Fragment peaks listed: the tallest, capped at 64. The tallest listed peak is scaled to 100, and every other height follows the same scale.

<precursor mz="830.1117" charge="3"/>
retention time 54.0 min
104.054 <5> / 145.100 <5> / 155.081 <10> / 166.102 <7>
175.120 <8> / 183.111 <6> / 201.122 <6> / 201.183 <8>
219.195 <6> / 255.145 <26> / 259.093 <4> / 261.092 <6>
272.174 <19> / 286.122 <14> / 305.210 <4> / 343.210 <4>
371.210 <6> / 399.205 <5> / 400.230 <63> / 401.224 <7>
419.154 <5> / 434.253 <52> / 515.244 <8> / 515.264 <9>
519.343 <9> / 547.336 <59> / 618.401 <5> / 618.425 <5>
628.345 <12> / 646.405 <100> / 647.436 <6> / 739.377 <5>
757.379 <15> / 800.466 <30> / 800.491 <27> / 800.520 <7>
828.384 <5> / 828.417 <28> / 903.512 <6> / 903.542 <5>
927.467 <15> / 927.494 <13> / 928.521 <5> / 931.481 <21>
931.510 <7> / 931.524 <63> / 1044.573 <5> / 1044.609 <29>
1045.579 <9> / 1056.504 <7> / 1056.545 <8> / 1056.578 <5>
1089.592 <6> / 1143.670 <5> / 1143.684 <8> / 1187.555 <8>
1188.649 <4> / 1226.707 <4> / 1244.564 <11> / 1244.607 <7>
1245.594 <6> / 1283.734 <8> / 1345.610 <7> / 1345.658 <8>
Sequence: (itraq8)-EIVPGMIVTGMEVAEIDGAPR [near certain, 99%]
PTMs: an iTRAQ 8-plex tag on the N-terminus
Molecular formula: C101[13C]7H182N27[15N]O34S2
Calculated monoisotopic mass: 2487.3020 Da
Explained intensity: 74%
Bonds covered: 19 of 20
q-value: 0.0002
Protein: Thiamine thiazole synthase, chloroplastic (THI1, A0A445A495)
Organism: Arachis hypogaea
Neutral mass: 2487.313 Da
Residues whose order the peaks leave open: P4-G5
Fragment assignments:
104.054 <5> (imm(M)) / 145.100 <5> (?) / 155.081 <10> (internal PG) / 166.102 <7> (?)
175.120 <8> (y1+) / 183.111 <6> (internal VT-H2O) / 201.122 <6> (internal VT) / 201.183 <8> (?)
219.195 <6> (?) / 255.145 <26> (y2-NH3+) / 259.093 <4> (?) / 261.092 <6> (internal ME)
272.174 <19> (y2+) / 286.122 <14> (internal PGM) / 305.210 <4> (?) / 343.210 <4> (y3+)
371.210 <6> (?) / 399.205 <5> (internal PGMI) / 400.230 <63> (y4+) / 401.224 <7> (internal GMIV)
419.154 <5> (?) / 434.253 <52> (b1+) / 515.244 <8> (?) / 515.264 <9> (y5+)
519.343 <9> (a2+) / 547.336 <59> (b2+) / 618.401 <5> (a3+) / 618.425 <5> (?)
628.345 <12> (y6+) / 646.405 <100> (b3+) / 647.436 <6> (?) / 739.377 <5> (y7-H2O+)
757.379 <15> (y7+) / 800.466 <30> (?) / 800.491 <27> (b5+) / 800.520 <7> (?)
828.384 <5> (?) / 828.417 <28> (y8+) / 903.512 <6> (?) / 903.542 <5> (?)
927.467 <15> (?) / 927.494 <13> (y9+) / 928.521 <5> (?) / 931.481 <21> (?)
931.510 <7> (?) / 931.524 <63> (b6+) / 1044.573 <5> (?) / 1044.609 <29> (b7+)
1045.579 <9> (?) / 1056.504 <7> (?) / 1056.545 <8> (y10+) / 1056.578 <5> (?)
1089.592 <6> (?) / 1143.670 <5> (b8+) / 1143.684 <8> (?) / 1187.555 <8> (y11+)
1188.649 <4> (?) / 1226.707 <4> (b9-H2O+) / 1244.564 <11> (?) / 1244.607 <7> (y12+)
1245.594 <6> (?) / 1283.734 <8> (b10-H2O+) / 1345.610 <7> (?) / 1345.658 <8> (y13+)

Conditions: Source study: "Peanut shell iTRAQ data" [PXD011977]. This sample is of Arachis hypogaea origin. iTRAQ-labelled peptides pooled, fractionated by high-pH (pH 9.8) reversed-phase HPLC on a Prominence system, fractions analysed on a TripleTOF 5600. Enzyme: trypsin. Run on TripleTOF 5600.